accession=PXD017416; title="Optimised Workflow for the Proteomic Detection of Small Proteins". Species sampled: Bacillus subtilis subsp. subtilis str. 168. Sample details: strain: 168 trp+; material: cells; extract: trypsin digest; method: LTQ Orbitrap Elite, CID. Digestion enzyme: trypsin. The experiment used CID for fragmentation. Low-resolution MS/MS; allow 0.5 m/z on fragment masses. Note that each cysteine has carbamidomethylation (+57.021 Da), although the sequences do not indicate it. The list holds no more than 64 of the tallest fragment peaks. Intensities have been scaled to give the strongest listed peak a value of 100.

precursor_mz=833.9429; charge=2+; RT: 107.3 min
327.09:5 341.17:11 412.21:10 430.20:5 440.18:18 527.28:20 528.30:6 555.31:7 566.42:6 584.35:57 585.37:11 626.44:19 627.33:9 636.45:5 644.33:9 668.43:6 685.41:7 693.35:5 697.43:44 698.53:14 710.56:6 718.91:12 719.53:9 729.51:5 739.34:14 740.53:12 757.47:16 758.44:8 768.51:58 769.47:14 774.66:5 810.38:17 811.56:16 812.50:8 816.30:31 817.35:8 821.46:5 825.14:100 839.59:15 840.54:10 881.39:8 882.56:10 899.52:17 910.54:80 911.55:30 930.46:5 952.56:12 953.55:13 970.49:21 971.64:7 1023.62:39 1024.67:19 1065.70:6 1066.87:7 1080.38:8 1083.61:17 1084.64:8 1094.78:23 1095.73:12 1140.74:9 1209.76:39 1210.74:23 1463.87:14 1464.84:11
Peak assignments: 825.14 = precursor-H2O^2; 910.54 = y10; 768.51 = y8; 584.35 = y6; 697.43 = y7; 1209.76 = y13; 1023.62 = y11; 911.55 = y10 isotope; 1210.74 = y13 isotope; 1094.78 = y12; 970.49 = b10; 527.28 = y5; 1024.67 = y11 isotope; 626.44 = b6-H2O; 440.18 = b4-H2O or y4; 899.52 = b9; 1083.61 = b11; 810.38 = b8-H2O; 757.47 = b7; 839.59 = y9; 1463.87 = b15; 698.53 = y7 isotope; 739.34 = b7-H2O; 953.55 = b10-NH3; 952.56 = b10-H2O; 718.91 = y15^2; 1095.73 = y12 isotope; 341.17 = y3; 1464.84 = b15 isotope; 585.37 = y6 isotope; 840.54 = y9 isotope; 1140.74 = b12; 644.33 = b6; 881.39 = b9-H2O; 1084.64 = b11 isotope; 758.44 = b7 isotope; 555.31 = b5-H2O; 971.64 = b10 isotope; 566.42 = y6-H2O; 528.30 = y5 isotope; 1065.70 = b11-H2O; 729.51 = a7; 327.09 = b3-H2O; 821.46 = y9-H2O; 430.20 = a4
Sequence: ETNIDALAAALGSVHGK
Match confidence: 0.99
Mods: none; Formula: C71H119N21O25; Calculated mass: 1665.8686 Da; Precursor error: +1.6 ppm; Matched intensity: 83%; Cleavages seen: 12 of 16; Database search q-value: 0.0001; Protein match: 6-phospho-5-dehydro-2-deoxy-D-gluconate aldolase (iolJ, P42420); Position in protein: 166-182